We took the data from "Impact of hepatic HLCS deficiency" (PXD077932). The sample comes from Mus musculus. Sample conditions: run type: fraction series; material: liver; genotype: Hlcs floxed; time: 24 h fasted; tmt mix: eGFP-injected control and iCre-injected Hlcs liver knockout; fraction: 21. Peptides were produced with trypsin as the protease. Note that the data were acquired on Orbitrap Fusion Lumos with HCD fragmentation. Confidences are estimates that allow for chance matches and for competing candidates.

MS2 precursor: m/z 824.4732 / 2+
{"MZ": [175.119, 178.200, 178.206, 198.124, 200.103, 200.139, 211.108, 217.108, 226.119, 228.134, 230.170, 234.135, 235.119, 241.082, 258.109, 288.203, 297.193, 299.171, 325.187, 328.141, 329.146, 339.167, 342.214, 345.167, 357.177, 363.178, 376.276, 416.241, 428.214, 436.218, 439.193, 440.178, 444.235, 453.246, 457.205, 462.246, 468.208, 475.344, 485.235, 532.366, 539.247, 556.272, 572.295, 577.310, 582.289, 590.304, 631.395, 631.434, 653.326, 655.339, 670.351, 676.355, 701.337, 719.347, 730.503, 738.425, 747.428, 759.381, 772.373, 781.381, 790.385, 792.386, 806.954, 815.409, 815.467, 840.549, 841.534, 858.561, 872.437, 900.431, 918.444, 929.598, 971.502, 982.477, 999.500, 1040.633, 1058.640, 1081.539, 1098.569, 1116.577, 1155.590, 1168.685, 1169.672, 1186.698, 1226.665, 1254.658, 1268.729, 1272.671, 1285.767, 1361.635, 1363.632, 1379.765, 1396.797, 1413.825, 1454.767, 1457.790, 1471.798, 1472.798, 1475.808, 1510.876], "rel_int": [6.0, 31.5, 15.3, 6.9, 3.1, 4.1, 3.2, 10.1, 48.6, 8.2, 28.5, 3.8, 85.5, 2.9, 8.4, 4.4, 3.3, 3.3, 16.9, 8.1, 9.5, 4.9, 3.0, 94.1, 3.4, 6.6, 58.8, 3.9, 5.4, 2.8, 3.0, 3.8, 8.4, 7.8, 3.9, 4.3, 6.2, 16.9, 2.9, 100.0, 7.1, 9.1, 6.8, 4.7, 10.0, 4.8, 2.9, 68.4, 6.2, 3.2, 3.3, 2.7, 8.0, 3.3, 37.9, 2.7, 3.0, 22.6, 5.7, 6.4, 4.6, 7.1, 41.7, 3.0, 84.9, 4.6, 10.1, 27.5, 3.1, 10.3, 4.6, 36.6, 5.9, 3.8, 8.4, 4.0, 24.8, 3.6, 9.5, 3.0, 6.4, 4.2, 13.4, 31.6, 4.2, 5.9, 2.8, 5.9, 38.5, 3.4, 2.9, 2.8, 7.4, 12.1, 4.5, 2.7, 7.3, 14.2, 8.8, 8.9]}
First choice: HPQVQEAQVVGVK(tmt) (near certain, 99%)
Calculated monoisotopic mass: 1646.9307 Da
Precursor mass error: +0.7 ppm
Intensity explained: 79%
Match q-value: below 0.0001
Source protein: Medium-chain acyl-CoA ligase ACSF2, mitochondrial (Acsf2, Q8VCW8)
Position in protein: 532-544
Taxon: Mus musculus
Observed mass: 1646.932 Da
Order not shown by the fragments: none
What each peak is:
532.366,y3
345.167,b3-H2O
235.119,b2
815.467,p-H2O²⁺
631.434,y4
376.276,y1
226.119,int. PQ
1285.767,y10
730.503,y5
929.598,y7
1186.698,y9
230.170,whole tag
858.561,y6
1058.640,y8
325.187,int. PQV
475.344,y2
1169.672,y9-NH3
1413.825,y11
900.431,b8-H2O
217.108,b2-H2O
841.534,y6-NH3
582.289,int. PQVQE
329.146,int. QEA
1098.569,b10-H2O
1510.876,y12
999.500,b9-H2O
258.109,int. QE
444.235,b4-H2O
228.134,int. QV
701.337,b6-H2O
453.246,int. PQVQ
1396.797,y11-NH3
198.124,int. PQ-CO
572.295,b5-H2O
363.178,b3
1155.590,b11-H2O
653.326,int. PQVQEA
1272.671,b12
1254.658,b12-H2O
772.373,b7-H2O
428.214,int. VQEA
339.167,int. VQE-H2O
590.304,b5
790.385,b7
918.444,b8
462.246,b4
1168.685,y9-H2O
200.139,int. QV-CO
1040.633,y8-H2O
457.205,int. QEAQ
357.177,int. VQE
299.171,int. AQV
719.347,b6
200.103,int. AQ
747.428,y12-NH3²⁺
1116.577,b10
485.235,int. QVQE